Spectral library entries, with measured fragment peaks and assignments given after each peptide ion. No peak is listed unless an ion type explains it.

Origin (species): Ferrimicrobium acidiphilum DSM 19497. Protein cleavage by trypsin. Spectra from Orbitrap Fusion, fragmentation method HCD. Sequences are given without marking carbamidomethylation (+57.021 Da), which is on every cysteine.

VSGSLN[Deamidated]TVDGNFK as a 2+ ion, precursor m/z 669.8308
129.101 14 y1-H2O
159.113 22 a2
187.108 19 b2
226.119 10 b3-H2O
465.245 24 y4
580.274 36 y5
679.347 28 y6
780.390 43 y7
895.419 100 y8
1008.496 49 y9
1095.539 12 y10
1152.556 66 y11
1239.587 48 y12
Confidence: firm, 99%